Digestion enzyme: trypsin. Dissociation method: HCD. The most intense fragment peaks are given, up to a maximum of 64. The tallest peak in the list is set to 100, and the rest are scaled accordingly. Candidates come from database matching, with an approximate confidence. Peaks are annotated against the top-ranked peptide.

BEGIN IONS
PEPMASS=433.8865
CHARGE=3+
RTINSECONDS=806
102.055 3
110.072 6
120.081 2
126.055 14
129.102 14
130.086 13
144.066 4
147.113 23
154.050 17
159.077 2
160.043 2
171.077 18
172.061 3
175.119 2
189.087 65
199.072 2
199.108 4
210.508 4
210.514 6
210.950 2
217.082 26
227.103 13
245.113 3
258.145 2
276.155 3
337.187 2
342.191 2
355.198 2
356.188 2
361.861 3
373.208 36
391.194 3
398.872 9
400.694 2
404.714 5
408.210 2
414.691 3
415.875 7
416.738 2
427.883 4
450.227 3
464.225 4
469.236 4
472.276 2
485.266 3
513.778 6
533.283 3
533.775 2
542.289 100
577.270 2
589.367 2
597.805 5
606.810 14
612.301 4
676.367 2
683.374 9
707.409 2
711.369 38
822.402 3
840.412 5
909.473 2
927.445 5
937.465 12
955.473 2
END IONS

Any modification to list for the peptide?
No reportable modification.

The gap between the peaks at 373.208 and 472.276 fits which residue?
That is a gap of 99.068, so it matches valine (V) (residue mass 99.068).

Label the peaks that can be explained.
147.11 y1 +K | 276.16 y2 +E | 373.21 y3 +P | 472.28 y4 +V | 676.37 y6 +GF | 416.74 y7²⁺ +R | 485.27 y8²⁺ +H | 513.78 y9²⁺ +G | 542.29 y10²⁺ +G | 361.86 y10³⁺ | 606.81 y11²⁺ +E | 217.08 b2 +SE | 414.69 b8²⁺ | 927.45 b9 +V | 464.23 b9²⁺ | 577.27 b11²⁺ +PE | 129.10 y1-H2O | 130.09 y1-NH3 | 258.15 y2-H2O | 355.20 y3-H2O | 533.28 y10-H2O²⁺ | 533.78 y10-NH3²⁺ | 597.81 y11-H2O²⁺ | 199.07 b2-H2O | 189.09 a2 | 427.88 prec-H2O³⁺ | 199.11 internal PE-CO | 227.10 internal PE | 408.21 internal GGHR | 102.06 imm. E | 110.07 imm. H | 120.08 imm. F

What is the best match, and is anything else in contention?
SEGGHRGFVPEK
Posterior probability: 0.99